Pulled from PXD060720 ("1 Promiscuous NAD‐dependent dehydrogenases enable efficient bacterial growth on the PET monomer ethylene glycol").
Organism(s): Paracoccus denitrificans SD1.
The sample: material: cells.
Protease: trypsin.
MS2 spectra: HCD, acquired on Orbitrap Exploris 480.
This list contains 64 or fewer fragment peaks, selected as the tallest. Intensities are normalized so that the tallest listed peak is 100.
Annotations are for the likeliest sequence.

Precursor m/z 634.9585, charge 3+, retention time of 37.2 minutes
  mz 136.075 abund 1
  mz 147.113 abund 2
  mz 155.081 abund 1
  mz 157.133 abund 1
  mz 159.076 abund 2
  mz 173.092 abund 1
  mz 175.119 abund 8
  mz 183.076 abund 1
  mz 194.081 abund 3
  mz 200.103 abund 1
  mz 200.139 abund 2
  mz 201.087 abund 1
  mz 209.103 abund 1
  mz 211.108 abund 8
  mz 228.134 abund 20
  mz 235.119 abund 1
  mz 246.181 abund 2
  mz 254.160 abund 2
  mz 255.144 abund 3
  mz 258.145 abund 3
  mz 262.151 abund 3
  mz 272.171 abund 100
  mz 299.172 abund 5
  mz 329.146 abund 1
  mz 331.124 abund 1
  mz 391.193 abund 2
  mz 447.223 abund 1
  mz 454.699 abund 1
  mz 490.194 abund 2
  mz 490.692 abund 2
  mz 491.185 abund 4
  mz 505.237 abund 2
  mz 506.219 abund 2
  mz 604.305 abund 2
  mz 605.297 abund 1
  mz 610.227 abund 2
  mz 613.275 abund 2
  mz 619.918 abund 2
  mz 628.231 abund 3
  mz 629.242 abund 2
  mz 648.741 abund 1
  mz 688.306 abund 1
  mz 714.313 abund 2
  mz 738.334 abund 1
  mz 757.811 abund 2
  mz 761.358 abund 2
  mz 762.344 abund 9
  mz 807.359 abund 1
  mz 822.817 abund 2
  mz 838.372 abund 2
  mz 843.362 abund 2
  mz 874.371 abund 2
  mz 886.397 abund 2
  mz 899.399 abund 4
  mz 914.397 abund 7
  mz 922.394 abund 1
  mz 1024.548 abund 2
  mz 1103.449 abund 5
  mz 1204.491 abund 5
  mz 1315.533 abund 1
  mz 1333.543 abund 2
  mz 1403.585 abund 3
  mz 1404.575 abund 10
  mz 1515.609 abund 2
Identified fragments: {"175.119": "y1 +R", "272.171": "y2 +P", "762.344": "y6", "899.399": "y7 +H", "738.334": "y13^2", "838.372": "y15^2 +AE", "228.134": "b2 +VQ", "299.172": "b3 +A", "254.160": "y2-18", "255.144": "y2-17", "211.108": "b2-17", "200.139": "a2", "159.076": "internal TG", "173.092": "internal AE-28", "183.076": "internal AE-18", "200.103": "internal QA", "201.087": "internal AE", "235.119": "internal HP", "329.146": "internal QAE", "331.124": "internal TGGD", "136.075": "Y immonium"}
Ranking: {"VQAETGGDFVHPYN(deam)DPR": "more likely than not"}
Precursor neutral mass: 1901.854 Da